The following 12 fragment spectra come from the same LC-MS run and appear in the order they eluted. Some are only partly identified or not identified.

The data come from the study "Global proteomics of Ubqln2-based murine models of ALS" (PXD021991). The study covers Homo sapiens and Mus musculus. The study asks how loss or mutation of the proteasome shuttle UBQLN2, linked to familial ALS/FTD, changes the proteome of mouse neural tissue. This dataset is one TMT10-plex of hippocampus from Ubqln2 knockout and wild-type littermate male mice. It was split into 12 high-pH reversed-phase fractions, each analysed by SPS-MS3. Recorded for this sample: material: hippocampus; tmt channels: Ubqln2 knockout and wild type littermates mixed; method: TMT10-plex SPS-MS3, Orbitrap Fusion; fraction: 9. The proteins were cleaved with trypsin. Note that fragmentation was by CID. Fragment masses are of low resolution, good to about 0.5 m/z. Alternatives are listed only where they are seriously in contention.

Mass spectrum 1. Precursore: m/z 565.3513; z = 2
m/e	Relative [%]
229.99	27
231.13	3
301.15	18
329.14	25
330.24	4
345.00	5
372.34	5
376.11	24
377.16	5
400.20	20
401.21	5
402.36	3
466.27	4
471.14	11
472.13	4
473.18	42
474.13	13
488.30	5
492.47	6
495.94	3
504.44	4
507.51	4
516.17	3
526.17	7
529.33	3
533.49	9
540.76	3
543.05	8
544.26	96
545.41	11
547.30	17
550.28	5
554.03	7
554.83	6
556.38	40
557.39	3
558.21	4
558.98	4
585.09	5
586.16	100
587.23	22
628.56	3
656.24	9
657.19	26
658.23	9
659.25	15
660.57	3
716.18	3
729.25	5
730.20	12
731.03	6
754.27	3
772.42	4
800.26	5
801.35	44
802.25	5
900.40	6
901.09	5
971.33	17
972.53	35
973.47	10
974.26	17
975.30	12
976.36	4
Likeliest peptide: [+229.1629]-VAAN[+0.9840]APK[+229.1629]
Est. probability: 99%
Formula: C45[13C]8H90N10[15N]2O14
Matched intensity: 66%
Backbone bonds with an ion: 6 of 6
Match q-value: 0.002
Precursor neutral mass: 1128.688 Da
Peak annotations: 586.16: b4, 544.26: y3, 801.35: y6, 473.18: y2, 556.38: parent-H2O(2+), 657.19: b5, 329.14: b1, 376.11: y1, 587.23: b4 isotope, 400.20: b2, 301.15: a1, 659.25: y4, 474.13: y2 isotope, 730.20: y5, 545.41: y3 isotope, 471.14: b3, 658.23: b5 isotope, 526.17: y3-H2O, 731.03: y5 isotope, 377.16: y1 isotope, 802.25: y6 isotope, 472.13: b3 isotope, 558.21: a4, 754.27: b6

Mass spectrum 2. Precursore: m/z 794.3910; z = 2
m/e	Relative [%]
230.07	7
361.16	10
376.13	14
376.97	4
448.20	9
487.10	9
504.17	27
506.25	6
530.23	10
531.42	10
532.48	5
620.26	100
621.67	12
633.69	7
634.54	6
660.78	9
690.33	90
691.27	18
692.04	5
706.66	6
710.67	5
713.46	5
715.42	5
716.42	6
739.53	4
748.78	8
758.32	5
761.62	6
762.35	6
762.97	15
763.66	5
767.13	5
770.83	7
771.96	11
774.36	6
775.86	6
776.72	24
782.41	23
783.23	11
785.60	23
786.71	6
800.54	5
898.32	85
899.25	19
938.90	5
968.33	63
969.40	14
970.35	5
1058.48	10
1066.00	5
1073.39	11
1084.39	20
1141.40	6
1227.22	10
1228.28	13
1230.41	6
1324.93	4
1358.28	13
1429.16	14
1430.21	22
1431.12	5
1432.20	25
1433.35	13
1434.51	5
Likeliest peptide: [+229.1629]-MSGDYN[+0.9840]GEQK[+229.1629]
Est. probability: 99%
Formula: C61[13C]8H108N14[15N]2O24S
Matched intensity: 54%
Backbone bonds with an ion: 6 of 9
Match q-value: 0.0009
Protein match: Inactive phospholipase C-like protein 1 (Plcl1, Q3USB7)
Protein positions: 569-578
Precursor neutral mass: 1586.767 Da
Peak annotations: 620.26: b4, 690.33: y4, 898.32: b6, 968.33: y6, 504.17: y2, 785.60: parent-H2O(2+), 1084.39: b8, 899.25: b6 isotope, 691.27: y4 isotope, 376.13: y1, 969.40: y6 isotope, 361.16: b1, 448.20: b2, 487.10: b3-H2O, 376.97: y1 isotope

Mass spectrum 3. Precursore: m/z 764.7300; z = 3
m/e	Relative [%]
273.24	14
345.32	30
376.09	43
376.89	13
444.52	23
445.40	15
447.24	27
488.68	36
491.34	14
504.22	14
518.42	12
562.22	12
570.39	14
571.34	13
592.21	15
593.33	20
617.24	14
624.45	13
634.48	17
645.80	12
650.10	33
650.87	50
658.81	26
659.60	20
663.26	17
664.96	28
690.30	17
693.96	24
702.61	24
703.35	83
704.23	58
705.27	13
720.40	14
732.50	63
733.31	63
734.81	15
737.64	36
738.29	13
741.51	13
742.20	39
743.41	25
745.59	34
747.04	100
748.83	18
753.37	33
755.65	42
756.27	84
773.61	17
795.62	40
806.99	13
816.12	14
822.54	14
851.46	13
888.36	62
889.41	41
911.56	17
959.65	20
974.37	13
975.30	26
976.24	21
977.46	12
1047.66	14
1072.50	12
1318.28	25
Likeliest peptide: [+229.1629]-TNATSPGVN[+0.9840]SSASPQATDK[+229.1629]
Est. probability: 65%
Close rivals: [+229.1629]-TNATSPGVNSSASPQ[+0.9840]ATDK[+229.1629] [15%]; [+229.1629]-TN[+0.9840]ATSPGVNSSASPQATDK[+229.1629] [10%]
Localization is not certain.
Protein match: SLIT-ROBO Rho GTPase-activating protein 2 (Srgap2, Q91Z67)
Protein positions: 1049-1067
Precursor neutral mass: 2291.168 Da
Peak annotations (top candidate): 888.36: y6, 376.09: y1, 889.41: y6 isotope, 742.20: b14-H2O(2+), 650.10: b12-H2O(2+), 975.30: y7, 702.61: b13(2+), 693.96: b13-H2O(2+), 976.24: y7 isotope, 663.26: y4, 592.21: y3, 491.34: y2, 617.24: b4, 376.89: y1 isotope, 1072.50: b9

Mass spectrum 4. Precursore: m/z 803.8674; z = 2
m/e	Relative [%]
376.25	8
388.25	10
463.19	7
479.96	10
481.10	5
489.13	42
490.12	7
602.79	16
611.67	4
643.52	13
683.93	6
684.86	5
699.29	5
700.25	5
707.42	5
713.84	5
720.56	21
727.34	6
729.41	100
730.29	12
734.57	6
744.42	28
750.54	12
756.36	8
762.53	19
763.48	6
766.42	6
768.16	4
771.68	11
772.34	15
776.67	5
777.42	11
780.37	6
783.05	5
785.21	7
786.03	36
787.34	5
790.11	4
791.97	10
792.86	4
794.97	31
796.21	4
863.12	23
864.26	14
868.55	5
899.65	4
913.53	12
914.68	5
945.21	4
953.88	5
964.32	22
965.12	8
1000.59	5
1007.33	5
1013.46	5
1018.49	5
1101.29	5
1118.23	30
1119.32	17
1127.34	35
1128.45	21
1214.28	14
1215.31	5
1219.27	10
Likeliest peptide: [+229.1629]-SATPNYTYSNEM
Est. probability: 99%
Formula: C66[13C]4H104N15[15N]O25S
Matched intensity: 37%
Backbone bonds with an ion: 6 of 11
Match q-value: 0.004
Precursor neutral mass: 1605.720 Da
Peak annotations: 489.13: b3, 1127.34: b8, 794.97: parent-H2O(2+), 1118.23: y9, 863.12: b6, 964.32: b7, 1128.45: b8 isotope, 1119.32: y9 isotope, 1214.28: b9, 864.26: b6 isotope, 388.25: b2, 1219.27: y10, 479.96: y4, 490.12: b3 isotope, 1101.29: y9-NH3, 1215.31: b9 isotope

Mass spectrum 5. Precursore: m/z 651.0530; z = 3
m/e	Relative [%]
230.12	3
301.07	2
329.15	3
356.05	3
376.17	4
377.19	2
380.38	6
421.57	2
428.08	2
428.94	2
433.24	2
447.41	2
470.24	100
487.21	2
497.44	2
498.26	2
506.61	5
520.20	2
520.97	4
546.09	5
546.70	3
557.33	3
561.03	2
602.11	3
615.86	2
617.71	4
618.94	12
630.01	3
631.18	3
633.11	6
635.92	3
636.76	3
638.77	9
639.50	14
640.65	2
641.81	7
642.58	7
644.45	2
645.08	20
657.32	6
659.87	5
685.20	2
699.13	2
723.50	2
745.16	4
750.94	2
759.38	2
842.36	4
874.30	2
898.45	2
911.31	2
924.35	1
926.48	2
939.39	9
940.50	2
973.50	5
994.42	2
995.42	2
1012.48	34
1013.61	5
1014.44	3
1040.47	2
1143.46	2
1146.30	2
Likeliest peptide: [+229.1629]-NIVTPR[+0.9840]TPPPSQGK[+229.1629]
Est. probability: 60%
Close rivals: [+229.1629]-N[+0.9840]IVTPRTPPPSQGK[+229.1629] [30%]
Localization is not certain.
Precursor neutral mass: 1950.137 Da
Peak annotations (top candidate): 470.24: y7(2+), 1012.48: b7, 645.08: parent-H2O(3+), 939.39: y7, 638.77: y10-H2O(2+), 657.32: b4, 1013.61: b7 isotope, 506.61: b7(2+), 376.17: y1, 842.36: y6, 995.42: b7-NH3, 433.24: y2, 940.50: y7 isotope, 1040.47: y8

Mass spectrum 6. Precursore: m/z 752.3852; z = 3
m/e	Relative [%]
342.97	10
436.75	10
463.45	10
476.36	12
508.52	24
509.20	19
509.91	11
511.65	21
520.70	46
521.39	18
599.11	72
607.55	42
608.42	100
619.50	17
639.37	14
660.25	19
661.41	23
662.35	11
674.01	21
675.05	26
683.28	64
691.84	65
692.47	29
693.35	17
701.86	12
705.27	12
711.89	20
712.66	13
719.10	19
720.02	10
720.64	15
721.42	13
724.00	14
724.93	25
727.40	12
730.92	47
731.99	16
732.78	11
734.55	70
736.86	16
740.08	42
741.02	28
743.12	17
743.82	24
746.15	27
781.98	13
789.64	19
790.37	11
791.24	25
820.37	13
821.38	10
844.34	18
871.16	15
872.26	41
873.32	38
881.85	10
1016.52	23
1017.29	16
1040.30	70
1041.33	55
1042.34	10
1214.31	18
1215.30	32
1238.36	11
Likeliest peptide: [+229.1629]-GQDGSPTPAPTPVC[+57.0215]PSTSLR at M+1
Est. probability: 80%
Precursor neutral mass: 2254.134 Da (M+1 peak)
Peak annotations: 1040.30: b9 or b19(2+), 691.84: y13(2+), 607.55: y11(2+), 872.26: b7, 746.15: parent-H2O(3+), 791.24: y15(2+), 1016.52: y9, 674.01: b5, 660.25: y6, 1214.31: y11, 820.37: y7, 1238.36: b11

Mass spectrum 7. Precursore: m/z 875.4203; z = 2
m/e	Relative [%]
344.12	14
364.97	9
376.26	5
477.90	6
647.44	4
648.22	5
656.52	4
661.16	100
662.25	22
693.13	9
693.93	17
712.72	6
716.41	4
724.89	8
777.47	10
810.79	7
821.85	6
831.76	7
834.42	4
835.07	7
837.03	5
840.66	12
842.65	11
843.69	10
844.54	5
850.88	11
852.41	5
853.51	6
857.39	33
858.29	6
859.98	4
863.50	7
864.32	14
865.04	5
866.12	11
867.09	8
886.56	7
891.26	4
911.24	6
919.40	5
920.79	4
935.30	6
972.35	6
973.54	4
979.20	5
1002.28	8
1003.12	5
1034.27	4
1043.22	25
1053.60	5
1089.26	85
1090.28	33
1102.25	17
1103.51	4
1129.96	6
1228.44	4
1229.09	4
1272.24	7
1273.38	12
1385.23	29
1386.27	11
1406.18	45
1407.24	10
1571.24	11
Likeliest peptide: [+229.1629]-NPGYPQSEGLLGEC[+57.0215]
Est. probability: 99%
Formula: C72[13C]4H117N18[15N]O26S
Matched intensity: 49%
Backbone bonds with an ion: 7 of 13
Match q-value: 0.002
Precursor neutral mass: 1748.826 Da
Peak annotations: 661.16: b4, 1089.26: y10, 1406.18: y13, 1090.28: y10 isotope, 662.25: b4 isotope, 1102.25: b8, 344.12: b1, 864.32: y8, 866.12: parent-H2O(2+), 1407.24: y13 isotope, 777.47: y7, 364.97: y3, 477.90: y4, 648.22: y6

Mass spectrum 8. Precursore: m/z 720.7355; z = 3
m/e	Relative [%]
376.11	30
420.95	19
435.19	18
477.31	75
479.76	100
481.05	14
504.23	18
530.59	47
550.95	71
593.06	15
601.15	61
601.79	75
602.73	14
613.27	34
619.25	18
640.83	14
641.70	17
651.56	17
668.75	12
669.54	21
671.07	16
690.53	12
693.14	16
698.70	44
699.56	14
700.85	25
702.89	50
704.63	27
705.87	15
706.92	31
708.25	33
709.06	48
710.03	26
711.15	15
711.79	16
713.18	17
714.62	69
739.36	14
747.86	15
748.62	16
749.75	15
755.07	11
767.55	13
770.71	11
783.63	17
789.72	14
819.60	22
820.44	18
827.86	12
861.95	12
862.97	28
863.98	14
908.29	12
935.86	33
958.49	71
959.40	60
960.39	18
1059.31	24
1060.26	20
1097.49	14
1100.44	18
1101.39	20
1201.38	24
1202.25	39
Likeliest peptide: [+229.1629]-ASPQVQLFTPNGADQK[+229.1629] at M+1
Est. probability: 99%
Formula: C90[13C]8H157N23[15N]2O29
Matched intensity: 37%
Backbone bonds with an ion: 7 of 15
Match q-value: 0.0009
Protein match: Protein KRI1 homolog (Kri1, F6WIU1)
Protein positions: 612-627
Precursor neutral mass: 2159.185 Da (M+1 peak)
Peak annotations: 479.76: y7(2+), 601.79: b9(2+), 550.95: b8(2+), 958.49: y7, 714.62: parent-H2O(3+), 530.59: y8(2+), 613.27: b4, 706.92: b11(2+), 376.11: y1, 1201.38: b9, 1059.31: y8, 1100.44: b8, 504.23: y2, 619.25: y3, 640.83: b10-H2O(2+), 770.71: b13(2+)

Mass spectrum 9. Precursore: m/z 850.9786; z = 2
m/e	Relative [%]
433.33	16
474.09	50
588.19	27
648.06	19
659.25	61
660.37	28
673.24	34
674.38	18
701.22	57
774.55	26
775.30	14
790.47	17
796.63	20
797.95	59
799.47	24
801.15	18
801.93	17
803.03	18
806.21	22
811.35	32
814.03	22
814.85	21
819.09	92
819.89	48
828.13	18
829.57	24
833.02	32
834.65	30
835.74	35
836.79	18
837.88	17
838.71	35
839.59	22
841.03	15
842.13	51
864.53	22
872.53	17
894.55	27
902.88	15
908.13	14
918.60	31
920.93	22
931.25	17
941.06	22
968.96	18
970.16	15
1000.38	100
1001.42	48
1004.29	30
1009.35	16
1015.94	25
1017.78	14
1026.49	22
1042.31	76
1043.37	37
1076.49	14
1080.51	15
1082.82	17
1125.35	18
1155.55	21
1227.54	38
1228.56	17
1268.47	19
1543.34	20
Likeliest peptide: [+229.1629]-EN[+0.9840]NLPEDILGK[+229.1629]
Est. probability: 85%
Close rivals: [+229.1629]-ENN[+0.9840]LPEDILGK[+229.1629] [15%]
Localization is not certain.
Formula: C69[13C]8H127N15[15N]2O25
Matched intensity: 36%
Backbone bonds with an ion: 6 of 10
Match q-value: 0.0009
Precursor neutral mass: 1699.943 Da
Peak annotations (top candidate): 1000.38: y7, 1042.31: b7, 659.25: y4, 701.22: b4, 842.13: parent-H2O(2+), 474.09: b2, 1001.42: y7 isotope, 1227.54: y9, 1043.37: b7 isotope, 673.24: a4, 660.37: y4 isotope, 588.19: b3, 1155.55: b8, 1268.47: b9, 1228.56: y9 isotope

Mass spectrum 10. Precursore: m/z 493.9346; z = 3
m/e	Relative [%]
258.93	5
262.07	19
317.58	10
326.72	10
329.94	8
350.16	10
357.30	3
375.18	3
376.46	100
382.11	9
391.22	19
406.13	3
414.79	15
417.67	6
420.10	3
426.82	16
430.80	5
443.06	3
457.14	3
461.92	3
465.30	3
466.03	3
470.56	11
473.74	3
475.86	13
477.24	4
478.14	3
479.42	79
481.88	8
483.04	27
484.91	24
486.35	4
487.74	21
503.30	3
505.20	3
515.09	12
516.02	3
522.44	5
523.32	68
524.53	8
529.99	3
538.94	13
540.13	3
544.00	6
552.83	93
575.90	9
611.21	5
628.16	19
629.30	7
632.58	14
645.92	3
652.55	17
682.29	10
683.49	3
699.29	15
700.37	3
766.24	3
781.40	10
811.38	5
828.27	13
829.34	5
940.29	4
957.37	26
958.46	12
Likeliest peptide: TDIANLAEEFK[+229.1629]
Est. probability: 99%
Formula: C63[13C]4H107N14[15N]O22
Matched intensity: 73%
Backbone bonds with an ion: 8 of 10
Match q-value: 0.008
Protein match: Aconitate hydratase, mitochondrial (Aco2, Q99KI0)
Protein positions: 313-323
Precursor neutral mass: 1478.782 Da
Peak annotations: 376.46: y1, 552.83: b10(2+), 479.42: b9(2+), 523.32: y2, 483.04: y6(2+), 957.37: b9, 628.16: b6, 391.22: y4(2+), 262.07: y2(2+), 652.55: y3, 426.82: y5(2+), 414.79: b8(2+), 699.29: b7, 632.58: y9(2+), 828.27: b8, 958.46: b9 isotope, 515.09: b5, 326.72: y3(2+), 350.16: b7(2+), 781.40: y4, 575.90: y8(2+), 629.30: b6 isotope, 829.34: b8 isotope, 700.37: b7 isotope, 516.02: b5 isotope

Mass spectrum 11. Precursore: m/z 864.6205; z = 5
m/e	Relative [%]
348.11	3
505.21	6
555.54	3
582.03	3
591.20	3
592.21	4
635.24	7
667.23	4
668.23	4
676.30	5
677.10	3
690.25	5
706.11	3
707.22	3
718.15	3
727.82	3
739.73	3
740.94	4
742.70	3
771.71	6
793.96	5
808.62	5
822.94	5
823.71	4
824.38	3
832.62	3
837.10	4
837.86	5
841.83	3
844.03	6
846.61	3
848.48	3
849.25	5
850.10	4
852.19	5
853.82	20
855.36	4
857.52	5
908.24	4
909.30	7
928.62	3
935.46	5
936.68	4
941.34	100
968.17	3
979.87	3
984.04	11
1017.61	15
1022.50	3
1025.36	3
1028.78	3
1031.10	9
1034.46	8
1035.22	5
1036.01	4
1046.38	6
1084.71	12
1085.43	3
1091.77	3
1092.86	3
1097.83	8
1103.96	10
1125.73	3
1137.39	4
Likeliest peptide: [+229.1629]-MSLEFATGDSTQPNGGLSHTGTPK[+229.1629]PPGVQMDQPC[+57.0215]C[+57.0215]R at M+2
Est. probability: 70%
Close rivals: [+229.1629]-MSLEFATGDSTQPN[+0.9840]GGLSHTGTPK[+229.1629]PPGVQMDQPC[+57.0215]C[+57.0215]R at M+1 [5%]
The 1 Da shift has two readings: isotope or deamidation.
Precursor neutral mass: 4318.066 Da (M+2 peak)
Peak annotations (top candidate): 1084.71: y28(3+), 1103.96: y29(3+), 690.25: b4, 592.21: y4

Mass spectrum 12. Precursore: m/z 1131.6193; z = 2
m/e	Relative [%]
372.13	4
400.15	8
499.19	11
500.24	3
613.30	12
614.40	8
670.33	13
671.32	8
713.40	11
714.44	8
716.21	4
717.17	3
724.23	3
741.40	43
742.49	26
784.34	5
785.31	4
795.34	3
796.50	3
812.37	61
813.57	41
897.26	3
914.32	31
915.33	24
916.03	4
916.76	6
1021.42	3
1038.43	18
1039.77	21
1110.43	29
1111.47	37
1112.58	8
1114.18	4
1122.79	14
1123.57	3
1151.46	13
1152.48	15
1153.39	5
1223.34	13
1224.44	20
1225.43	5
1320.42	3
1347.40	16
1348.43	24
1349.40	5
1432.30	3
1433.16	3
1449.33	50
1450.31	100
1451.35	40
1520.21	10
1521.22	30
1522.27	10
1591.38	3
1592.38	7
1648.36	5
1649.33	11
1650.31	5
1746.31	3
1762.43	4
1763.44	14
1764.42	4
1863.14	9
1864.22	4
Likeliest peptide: [+229.1629]-GIVNGAAPELPVPTGGPMAGAR at M+1
Est. probability: 90%
Formula: C96[13C]4H166N27[15N]O29S
Matched intensity: 41%
Backbone bonds with an ion: 10 of 21
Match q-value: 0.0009
Protein match: V-type proton ATPase subunit B, brain isoform (Atp6v1b2, P62814)
Protein positions: 8-29
Precursor neutral mass: 2261.224 Da (M+1 peak)
Peak annotations: 812.37: b7, 1449.33: y15, 741.40: b6, 914.32: y10, 1110.43: y12, 742.49: b6 isotope, 1038.43: b9, 1122.79: parent-NH3(2+), 1223.34: y13, 1151.46: b10, 670.33: b5, 613.30: b4, 713.40: a6, 499.19: b3, 400.15: b2, 784.34: a7, 372.13: a2, 716.21: y8, 724.23: b6-NH3, 795.34: b7-NH3, 500.24: b3 isotope, 897.26: y10-NH3, 1021.42: b9-NH3